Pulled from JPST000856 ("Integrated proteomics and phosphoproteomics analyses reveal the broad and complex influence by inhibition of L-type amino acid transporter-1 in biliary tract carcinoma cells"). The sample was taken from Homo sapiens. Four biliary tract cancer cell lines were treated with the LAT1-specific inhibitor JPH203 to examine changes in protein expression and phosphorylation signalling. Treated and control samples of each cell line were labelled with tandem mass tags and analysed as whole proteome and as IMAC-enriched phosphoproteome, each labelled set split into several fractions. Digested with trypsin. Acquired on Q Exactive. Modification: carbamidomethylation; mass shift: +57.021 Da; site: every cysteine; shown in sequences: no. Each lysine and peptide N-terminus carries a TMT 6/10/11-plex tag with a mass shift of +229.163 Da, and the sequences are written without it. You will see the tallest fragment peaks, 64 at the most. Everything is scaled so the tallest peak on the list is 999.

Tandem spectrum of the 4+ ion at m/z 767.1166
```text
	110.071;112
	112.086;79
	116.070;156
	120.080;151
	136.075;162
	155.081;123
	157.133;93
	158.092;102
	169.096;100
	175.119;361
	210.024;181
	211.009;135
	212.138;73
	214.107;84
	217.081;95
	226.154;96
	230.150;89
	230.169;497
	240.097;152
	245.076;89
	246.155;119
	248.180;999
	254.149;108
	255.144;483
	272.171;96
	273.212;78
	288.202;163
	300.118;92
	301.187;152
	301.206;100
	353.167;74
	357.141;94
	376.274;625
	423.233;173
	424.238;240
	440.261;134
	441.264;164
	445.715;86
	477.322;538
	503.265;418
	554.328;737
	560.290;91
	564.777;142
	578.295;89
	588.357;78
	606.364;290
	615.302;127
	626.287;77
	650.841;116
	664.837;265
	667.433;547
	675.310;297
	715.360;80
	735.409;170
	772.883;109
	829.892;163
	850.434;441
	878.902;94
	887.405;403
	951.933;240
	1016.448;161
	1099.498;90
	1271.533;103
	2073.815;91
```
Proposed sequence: ASN[+0.9840]GN[+0.9840]ARPETVTNDDEEALDEETK (prob. 98%)
Modifications: deamidation on N3 and deamidation on N5 | Mass error: +0.3 ppm | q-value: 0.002 | From protein: RNA-binding protein 25 (RBM25, P49756) | Protein positions: 178-201 | Species: Homo sapiens | Stretches of unproven order: S2-N3, A6-E9, N13-D14, A18-L19
Fragment ions:
376.274	y1
477.322	y2
230.169	cleaved tag
850.434	y5
503.265	b3
887.405	b15^2
675.310	b5
606.364	y3
664.837	b11^2
951.933	b16^2
735.409	y4
829.892	b14^2
1016.448	b17^2
564.777	b9^2
615.302	b10^2
301.206	b1
560.290	b4
1099.498	b19-18^2
715.360	b12^2
112.086	imm. R-17
273.212	a1
588.357	y3-18